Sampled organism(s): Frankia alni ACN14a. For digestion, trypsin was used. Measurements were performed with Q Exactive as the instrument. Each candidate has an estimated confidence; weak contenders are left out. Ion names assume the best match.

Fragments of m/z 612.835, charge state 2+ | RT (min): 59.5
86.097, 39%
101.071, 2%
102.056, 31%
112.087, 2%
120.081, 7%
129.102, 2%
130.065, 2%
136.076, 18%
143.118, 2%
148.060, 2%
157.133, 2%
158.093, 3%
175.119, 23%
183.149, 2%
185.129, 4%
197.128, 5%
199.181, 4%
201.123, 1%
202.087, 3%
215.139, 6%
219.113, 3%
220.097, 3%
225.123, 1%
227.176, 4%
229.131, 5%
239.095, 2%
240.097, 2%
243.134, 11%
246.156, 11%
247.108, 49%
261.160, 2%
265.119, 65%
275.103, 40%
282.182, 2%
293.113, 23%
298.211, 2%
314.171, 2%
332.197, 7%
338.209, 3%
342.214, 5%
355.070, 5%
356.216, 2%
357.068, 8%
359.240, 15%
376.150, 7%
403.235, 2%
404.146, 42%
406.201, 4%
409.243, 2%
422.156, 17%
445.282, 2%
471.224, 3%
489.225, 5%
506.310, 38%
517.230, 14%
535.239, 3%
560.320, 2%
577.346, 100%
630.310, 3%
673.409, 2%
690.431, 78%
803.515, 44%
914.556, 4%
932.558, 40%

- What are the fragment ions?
  175.119 → y1
246.156 → y2
359.240 → y3
506.310 → y4
577.346 → y5
690.431 → y6
803.515 → y7
932.558 → y8
293.113 → b2
422.156 → b3
535.239 → b4
158.093 → y1-NH3
229.131 → y2-NH3
342.214 → y3-NH3
560.320 → y5-NH3
673.409 → y6-NH3
275.103 → b2-H2O
404.146 → b3-H2O
517.230 → b4-H2O
630.310 → b5-H2O
102.056 → a1
265.119 → a2
157.133 → internal LA-CO
185.129 → internal LA
199.181 → internal LL-CO
215.139 → internal EL-CO
219.113 → internal AF
225.123 → internal EL-H2O
227.176 → internal LL
243.134 → internal EL
261.160 → internal FL
298.211 → internal LLA
332.197 → internal LAF
338.209 → internal ELL-H2O
356.216 → internal ELL
403.235 → internal AFLA
406.201 → internal YEL
445.282 → internal LLAF
86.097 → imm L/I
112.087 → imm R-NH3
120.081 → imm F
136.076 → imm Y

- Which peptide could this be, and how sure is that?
  1. EYELLAFLAR - 99%

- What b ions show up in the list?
  b2, b3 and b4.